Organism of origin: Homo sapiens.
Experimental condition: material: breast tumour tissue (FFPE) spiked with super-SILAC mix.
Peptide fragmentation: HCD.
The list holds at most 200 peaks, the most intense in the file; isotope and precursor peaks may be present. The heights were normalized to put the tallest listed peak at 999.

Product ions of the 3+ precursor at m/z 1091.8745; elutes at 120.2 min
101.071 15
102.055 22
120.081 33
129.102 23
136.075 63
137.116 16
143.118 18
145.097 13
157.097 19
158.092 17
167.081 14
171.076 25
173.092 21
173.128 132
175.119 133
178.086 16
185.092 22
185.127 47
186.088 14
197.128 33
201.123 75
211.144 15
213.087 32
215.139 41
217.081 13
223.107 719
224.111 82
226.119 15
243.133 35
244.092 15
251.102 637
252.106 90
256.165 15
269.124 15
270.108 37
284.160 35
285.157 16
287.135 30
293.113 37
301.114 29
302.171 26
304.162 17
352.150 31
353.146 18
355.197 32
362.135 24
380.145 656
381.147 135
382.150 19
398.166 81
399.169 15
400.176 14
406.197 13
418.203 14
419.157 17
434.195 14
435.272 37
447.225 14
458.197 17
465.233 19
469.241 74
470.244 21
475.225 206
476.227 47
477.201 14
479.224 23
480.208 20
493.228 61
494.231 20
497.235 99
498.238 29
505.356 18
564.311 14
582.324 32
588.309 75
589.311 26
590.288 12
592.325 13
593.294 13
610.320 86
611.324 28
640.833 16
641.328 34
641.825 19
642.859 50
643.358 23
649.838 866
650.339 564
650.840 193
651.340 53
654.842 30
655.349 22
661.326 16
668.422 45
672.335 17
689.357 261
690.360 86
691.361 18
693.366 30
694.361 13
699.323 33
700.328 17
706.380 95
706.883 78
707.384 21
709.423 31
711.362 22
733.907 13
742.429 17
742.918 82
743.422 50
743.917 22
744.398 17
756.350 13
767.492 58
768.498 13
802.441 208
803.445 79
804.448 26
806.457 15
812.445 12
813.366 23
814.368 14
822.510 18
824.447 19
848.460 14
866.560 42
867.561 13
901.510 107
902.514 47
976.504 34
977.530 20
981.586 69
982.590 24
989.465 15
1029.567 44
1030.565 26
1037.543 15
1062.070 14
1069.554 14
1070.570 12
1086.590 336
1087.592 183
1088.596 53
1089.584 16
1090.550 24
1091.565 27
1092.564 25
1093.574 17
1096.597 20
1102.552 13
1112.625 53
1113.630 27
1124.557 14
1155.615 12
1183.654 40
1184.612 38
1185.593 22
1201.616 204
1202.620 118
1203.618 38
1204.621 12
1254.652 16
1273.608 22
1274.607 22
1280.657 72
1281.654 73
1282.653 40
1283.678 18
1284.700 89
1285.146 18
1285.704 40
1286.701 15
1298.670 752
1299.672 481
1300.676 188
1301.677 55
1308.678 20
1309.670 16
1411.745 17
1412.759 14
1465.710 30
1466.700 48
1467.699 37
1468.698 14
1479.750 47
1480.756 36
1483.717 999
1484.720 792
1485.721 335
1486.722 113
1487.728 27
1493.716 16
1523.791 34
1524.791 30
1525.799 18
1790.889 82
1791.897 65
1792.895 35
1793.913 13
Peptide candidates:
#1 [Gln->pyro-Glu]-QEMVRAAASSSPERSYELPDGQVITIGNER: high, 90%
Modified residues: cyclisation to pyroglutamate on the N-terminus
Formula: C137H221N41O50S
Monoisotopic mass: 3272.5732 Da
Precursor mass error: +8.7 ppm
Source protein: Beta-actin-like protein 2 (ACTBL2, Q562R1)
Protein positions: 226-255
Protein's organism: Homo sapiens
Neutral mass: 3272.602 Da
Residues the ladder does not order: Q1-R14, S15-E17
Ion assignments: y1 (175.12) | y2 (304.16) | y3 (418.20) | y4 (475.23) | y5 (588.31) | y6 (689.36) | y7 (802.44) | y8 (901.51) | y9 (1029.57) | y10 (1086.59) | y11 (1201.62) | y12 (1298.67) | y12++ (649.84) | y13 (1411.75) | y13++ (706.38) | y16 (1790.89) | y1-NH3 (158.09) | y2-NH3 (287.14) | y4-NH3 (458.20) | y6-NH3 (672.34) | y10-NH3 (1069.55) | y12-H2O (1280.66) | y12-H2O++ (640.83) | y12-NH3++ (641.33) | a2 (213.09) | SP-CO internal (157.10) | SP-H2O internal (167.08) | SP internal (185.09) | GQ internal (186.09) | IT-H2O internal (197.13) | LP internal (211.14) | IT internal (215.14) | SY-CO internal (223.11) | EL internal (243.13) | NE internal (244.09) | SY internal (251.10) | PDG internal (270.11) | GQV internal (285.16) | YE internal (293.11) | DGQ internal (301.11) | SYE-H2O internal (362.14) | SYE internal (380.15) | PDGQ internal (398.17) | YEL internal (406.20) | SYEL internal (493.23) | PDGQV internal (497.24) | PDGQVI internal (610.32) | imm. Q (101.07) | imm. E (102.06) | imm. Y (136.08) | SY-CO internal isotope (224.11) | SY internal isotope (252.11) | SYE internal isotope (381.15) | SYE internal 2nd isotope (382.15) | PDGQ internal isotope (399.17) | y4 isotope (476.23) | SYEL internal isotope (494.23) | PDGQV internal isotope (498.24) | y5 isotope (589.31) | PDGQVI internal isotope (611.32) | y12-NH3++ isotope (641.83) | y12++ isotope (650.34) | y12++ 2nd isotope (650.84) | y12++ 3rd isotope (651.34) | y6 isotope (690.36) | y6 2nd isotope (691.36) | y13++ isotope (706.88) | y13++ 2nd isotope (707.38) | y7 isotope (803.45) | y7 2nd isotope (804.45) | y8 isotope (902.51) | y9 isotope (1030.57) | y10 isotope (1087.59) | y10 2nd isotope (1088.60) | y11 isotope (1202.62) | y11 2nd isotope (1203.62) | y11 3rd isotope (1204.62) | y12-H2O isotope (1281.65) | y12-H2O 2nd isotope (1282.65) | y12 isotope (1299.67) | y12 2nd isotope (1300.68) | y12 3rd isotope (1301.68) | y13 isotope (1412.76) | y16 isotope (1791.90) | y16 2nd isotope (1792.90) | y16 3rd isotope (1793.91)